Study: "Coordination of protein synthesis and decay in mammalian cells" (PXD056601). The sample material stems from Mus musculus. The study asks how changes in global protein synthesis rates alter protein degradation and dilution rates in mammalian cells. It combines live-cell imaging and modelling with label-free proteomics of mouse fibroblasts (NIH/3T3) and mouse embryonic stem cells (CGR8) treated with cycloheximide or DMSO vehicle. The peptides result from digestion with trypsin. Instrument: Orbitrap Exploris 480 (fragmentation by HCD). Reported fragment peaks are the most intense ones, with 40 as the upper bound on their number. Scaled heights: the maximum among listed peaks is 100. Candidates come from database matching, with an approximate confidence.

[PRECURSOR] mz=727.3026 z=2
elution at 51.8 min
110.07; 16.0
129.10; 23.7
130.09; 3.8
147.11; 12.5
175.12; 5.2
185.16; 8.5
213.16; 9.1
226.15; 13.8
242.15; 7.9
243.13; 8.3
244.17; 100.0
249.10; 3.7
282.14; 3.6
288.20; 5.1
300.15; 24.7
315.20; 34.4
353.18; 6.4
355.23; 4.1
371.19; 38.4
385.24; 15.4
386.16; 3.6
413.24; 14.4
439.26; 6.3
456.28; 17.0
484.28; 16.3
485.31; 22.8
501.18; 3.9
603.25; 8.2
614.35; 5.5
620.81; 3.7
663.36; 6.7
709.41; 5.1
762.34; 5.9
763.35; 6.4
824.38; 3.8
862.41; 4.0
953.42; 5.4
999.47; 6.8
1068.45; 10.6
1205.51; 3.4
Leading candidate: [Gln->pyro-Glu]-QHHDEYEDEIR, 0.90
Modifications: cyclisation to pyroglutamate on the N-terminus; Elemental formula: C61H84N18O24; Mass error: +0.0 ppm; Bond coverage: 6 of 10; Protein match: Carboxypeptidase D (Cpd, O89001); Protein's organism: Mus musculus; Neutral mass: 1452.591 Da
Interpreted peaks:
110.07; 16.0 [imm H]
129.10; 23.7 [unknown]
130.09; 3.8 [unknown]
147.11; 12.5 [unknown]
175.12; 5.2 [y1]
185.16; 8.5 [unknown]
213.16; 9.1 [unknown]
226.15; 13.8 [unknown]
242.15; 7.9 [unknown]
243.13; 8.3 [unknown]
244.17; 100.0 [unknown]
249.10; 3.7 [b2]
282.14; 3.6 [unknown]
288.20; 5.1 [y2]
300.15; 24.7 [unknown]
315.20; 34.4 [unknown]
353.18; 6.4 [unknown]
355.23; 4.1 [unknown]
371.19; 38.4 [unknown]
385.24; 15.4 [unknown]
386.16; 3.6 [b3]
413.24; 14.4 [unknown]
439.26; 6.3 [unknown]
456.28; 17.0 [unknown]
484.28; 16.3 [unknown]
485.31; 22.8 [unknown]
501.18; 3.9 [b4]
603.25; 8.2 [y9²⁺]
614.35; 5.5 [unknown]
620.81; 3.7 [unknown]
663.36; 6.7 [unknown]
709.41; 5.1 [unknown]
762.34; 5.9 [unknown]
763.35; 6.4 [unknown]
824.38; 3.8 [y6]
862.41; 4.0 [unknown]
953.42; 5.4 [y7]
999.47; 6.8 [unknown]
1068.45; 10.6 [y8]
1205.51; 3.4 [y9]